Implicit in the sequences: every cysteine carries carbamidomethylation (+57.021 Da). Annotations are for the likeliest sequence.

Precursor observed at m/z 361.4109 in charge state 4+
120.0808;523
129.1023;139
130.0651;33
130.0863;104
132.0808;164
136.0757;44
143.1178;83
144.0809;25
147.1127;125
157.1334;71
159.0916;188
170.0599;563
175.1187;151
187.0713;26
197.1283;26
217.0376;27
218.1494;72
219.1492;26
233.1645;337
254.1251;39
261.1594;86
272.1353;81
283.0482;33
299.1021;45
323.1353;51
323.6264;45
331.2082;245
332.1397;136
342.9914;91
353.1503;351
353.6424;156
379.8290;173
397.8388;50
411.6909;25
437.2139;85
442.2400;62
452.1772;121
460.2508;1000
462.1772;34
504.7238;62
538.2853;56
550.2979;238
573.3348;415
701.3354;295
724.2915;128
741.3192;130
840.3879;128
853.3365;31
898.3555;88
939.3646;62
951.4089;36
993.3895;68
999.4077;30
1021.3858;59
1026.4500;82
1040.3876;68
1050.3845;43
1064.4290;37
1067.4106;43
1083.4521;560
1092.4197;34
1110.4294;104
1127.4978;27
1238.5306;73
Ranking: no reliable match
Precursor neutral mass: 1441.614 Da

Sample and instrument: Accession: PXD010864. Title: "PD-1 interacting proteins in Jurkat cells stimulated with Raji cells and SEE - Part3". This one is from Homo sapiens. Affinity purification-mass spectrometry of Twin-Strep-tagged PD-1 expressed in Jurkat T cells to define the PD-1 interactome after contact with Raji B cells, with or without PD-L1 and the superantigen SEE. Cells were lysed before or 2 and 5 min after contact, with untagged PD-1 Jurkat cells as specificity controls, in three biological replicates. The runs here are peak lists from data-dependent runs used for spectral library building. Conditions of this sample: strain: Jurkat T cells with Raji B cells; material: cell lysate; extract: Strep-Tactin affinity purification of PD-1 complexes. The enzyme used for digestion was trypsin. Spectra were acquired on Orbitrap Fusion Lumos. Fragments with a clear isotope pattern were recalculated as singly charged ions.